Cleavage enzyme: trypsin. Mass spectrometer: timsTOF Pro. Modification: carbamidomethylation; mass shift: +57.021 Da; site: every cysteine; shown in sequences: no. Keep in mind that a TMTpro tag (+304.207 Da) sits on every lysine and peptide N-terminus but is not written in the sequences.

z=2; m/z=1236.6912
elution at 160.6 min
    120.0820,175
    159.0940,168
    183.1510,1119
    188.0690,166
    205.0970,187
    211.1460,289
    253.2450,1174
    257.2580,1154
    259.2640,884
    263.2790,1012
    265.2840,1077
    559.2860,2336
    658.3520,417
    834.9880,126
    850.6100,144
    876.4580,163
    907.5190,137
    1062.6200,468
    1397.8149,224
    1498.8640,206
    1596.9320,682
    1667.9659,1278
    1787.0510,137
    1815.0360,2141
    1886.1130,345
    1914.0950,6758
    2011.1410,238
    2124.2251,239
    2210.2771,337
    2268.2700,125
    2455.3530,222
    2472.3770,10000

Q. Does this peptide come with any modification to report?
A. Negative.

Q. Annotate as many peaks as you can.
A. 2472.3770 p, 1914.0950 b12, 559.2860 y5, 1815.0360 b11, 1667.9659 b10, 1596.9320 b9, 1062.6200 b14^2, 658.3520 y6, 211.1460 PI internal, 2124.2251 b14, 2011.1410 b13, 205.0970 y1, 120.0820 imm F, 159.0940 imm W, 876.4580 y8, 850.6100 b2, 2268.2700 b16

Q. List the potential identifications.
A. KIGYNPDTVAFVPISGW
Probability: 99%

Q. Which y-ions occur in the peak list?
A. y1, y5, y6 and y8.

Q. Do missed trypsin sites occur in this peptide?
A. Cleavage was missed after K1, for a total of 1.

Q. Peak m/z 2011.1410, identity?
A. What appears at m/z 2011.1410 is b13, namely the first 13 residues (KIGYNPDTVAFVP), charge 1+.

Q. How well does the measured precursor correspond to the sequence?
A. The error is -1.3 ppm relative to the theoretical m/z of 1236.6928.